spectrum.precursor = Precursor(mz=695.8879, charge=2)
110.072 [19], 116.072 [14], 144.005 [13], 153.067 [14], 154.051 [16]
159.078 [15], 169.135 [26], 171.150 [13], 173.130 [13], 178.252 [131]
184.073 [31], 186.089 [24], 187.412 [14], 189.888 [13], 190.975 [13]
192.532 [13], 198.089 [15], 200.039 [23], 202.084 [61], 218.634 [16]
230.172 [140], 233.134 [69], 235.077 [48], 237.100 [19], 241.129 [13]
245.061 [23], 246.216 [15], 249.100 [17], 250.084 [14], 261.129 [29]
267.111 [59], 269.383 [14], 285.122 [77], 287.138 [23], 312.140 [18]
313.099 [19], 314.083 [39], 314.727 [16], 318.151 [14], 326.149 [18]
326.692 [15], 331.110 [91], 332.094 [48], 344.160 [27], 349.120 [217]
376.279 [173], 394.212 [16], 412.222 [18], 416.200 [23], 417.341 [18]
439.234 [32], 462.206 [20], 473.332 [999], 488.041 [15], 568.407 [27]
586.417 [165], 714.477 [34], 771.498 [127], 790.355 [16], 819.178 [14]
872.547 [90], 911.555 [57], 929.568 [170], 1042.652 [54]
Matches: {"NSM[Oxidation]IGTGQLPK[TMT6plex]": "99%"}
Calculated mass: 1389.7489 Da | Mass error: +8.9 ppm | Matched intensity: 78% | Cleavages seen: 9 of 10 | Organism: Desulfitobacterium hafniense | Observed mass: 1389.761 Da | Order not fixed by the main ion series: N1-S2
Marked peaks:
- 376.279: y1
- 473.332: y2
- 586.417: y3
- 714.477: y4
- 771.498: y5
- 872.547: y6
- 929.568: y7
- 1042.652: y8
- 202.084: b2
- 349.120: b3
- 462.206: b4
- 568.407: y3-H2O
- 911.555: y7-H2O
- 184.073: b2-H2O
- 285.122: b3-CH4SO
- 331.110: b3-H2O
- 332.094: b3-NH3
- 159.078: internal GT
- 186.089: internal GQ
- 233.134: internal M[Oxidation]I-CO
- 235.077: internal SM[Oxidation]
- 261.129: internal M[Oxidation]I
- 287.138: internal TGQ
- 318.151: internal M[Oxidation]IG
- 344.160: internal GTGQ
- 230.172: whole tag

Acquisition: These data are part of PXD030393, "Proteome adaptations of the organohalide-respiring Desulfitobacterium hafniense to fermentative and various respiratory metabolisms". Material from Desulfitobacterium hafniense DCB-2 was analysed. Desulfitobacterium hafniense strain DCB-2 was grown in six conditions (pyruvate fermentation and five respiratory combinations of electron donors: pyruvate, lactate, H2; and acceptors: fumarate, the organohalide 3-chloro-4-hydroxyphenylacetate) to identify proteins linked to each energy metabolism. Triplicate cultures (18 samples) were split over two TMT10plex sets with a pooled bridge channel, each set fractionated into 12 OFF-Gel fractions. Sample details: strain: DCB-2; material: cells; extract: OFF-Gel peptide fraction; fraction: 10. Proteins were cut into peptides with trypsin. Acquired on Orbitrap Fusion Lumos with HCD.